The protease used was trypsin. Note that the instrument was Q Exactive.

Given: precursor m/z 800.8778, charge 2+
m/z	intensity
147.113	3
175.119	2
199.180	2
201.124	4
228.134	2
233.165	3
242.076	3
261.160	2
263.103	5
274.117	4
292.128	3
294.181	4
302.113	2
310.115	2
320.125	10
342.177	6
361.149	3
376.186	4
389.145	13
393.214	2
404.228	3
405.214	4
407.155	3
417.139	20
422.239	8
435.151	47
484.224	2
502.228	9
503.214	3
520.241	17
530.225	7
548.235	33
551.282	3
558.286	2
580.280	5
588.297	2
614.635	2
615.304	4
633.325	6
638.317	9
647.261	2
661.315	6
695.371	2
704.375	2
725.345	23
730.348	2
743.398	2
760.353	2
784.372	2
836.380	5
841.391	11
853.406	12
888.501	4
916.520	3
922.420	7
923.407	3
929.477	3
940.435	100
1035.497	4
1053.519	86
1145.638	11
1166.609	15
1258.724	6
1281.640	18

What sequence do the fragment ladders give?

Given a precursor m/z of 800.8778 and a charge of 2+, the neutral mass equals 1599.741 Da.

Reading from the C-terminal end, the y series starts at water plus a proton (19.018):
y1 147.113: +128.095 = K
y2 294.181: +147.068 = F
y3 422.239: +128.058 = Q
y4 551.282: +129.043 = E
y5 638.317: +87.035 = S
y6 725.345: +87.028 = S
y7 853.406: +128.061 = Q
y8 940.435: +87.029 = S
y9 1053.519: +113.084 = L/I
y10 1166.609: +113.090 = L/I
y11 1281.640: +115.031 = D
Delta mass, final y ion to intact peptide (MH+): 319.11 = a gap that this step does not resolve

Start at 1.007 (a proton) and follow the b series from the N-terminus:
b? 320.125: +319.118 = a gap that this step does not resolve
b? 435.151: +115.026 = D
b? 548.235: +113.084 = L/I
b? 661.315: +113.080 = L/I

That gives [gap 319.118]DLLSQSSEQFK; these steps do not settle the rest. L is written for L/I.

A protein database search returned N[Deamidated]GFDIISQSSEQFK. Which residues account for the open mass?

319.118 Da is N[Deamidated]GF, whose residues add up to 319.117.
The peptide's calculated mass is 1599.742 Da.

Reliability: 99%
Fragment annotation:
147.113,y1+
201.124,int. IS
263.103,int. FD
292.128,a3+
294.181,y2+
302.113,b3-H2O+
320.125,b3+
376.186,int. FDI
404.228,y3-H2O+
405.214,y3-NH3+
407.155,a4+
417.139,b4-H2O+
422.239,y3+
435.151,b4+
520.241,a5+
530.225,b5-H2O+
548.235,b5+
551.282,y4+
633.325,a6+
638.317,y5+
661.315,b6+
725.345,y6+
836.380,y7-NH3+
853.406,y7+
922.420,y8-H2O+
923.407,y8-NH3+
940.435,y8+
1053.519,y9+
1166.609,y10+
1281.640,y11+